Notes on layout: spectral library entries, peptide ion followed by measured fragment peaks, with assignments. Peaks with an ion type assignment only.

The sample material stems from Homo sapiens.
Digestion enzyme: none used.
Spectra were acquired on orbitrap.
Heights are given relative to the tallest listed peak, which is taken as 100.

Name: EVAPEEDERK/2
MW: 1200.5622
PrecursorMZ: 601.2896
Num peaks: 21
84.081 1 Imm-K-NH3
102.055 1 a1
129.102 2 y1-H2O
141.102 2 int(AP-CO)
169.097 2 int(AP)
199.108 3 int(PE-CO)
201.124 16 a2
211.108 3 b2-H2O
227.103 5 int(PE)
229.118 13 b2
282.144 3 b3-H2O
300.155 2 b3
303.213 2 y2
432.256 6 y3
471.173 2 int(PEED)
547.282 3 y4
676.326 9 y5
805.367 8 y6
884.409 4 y7-H2O
902.417 100 y7
973.457 39 y8
Conf.: 0.99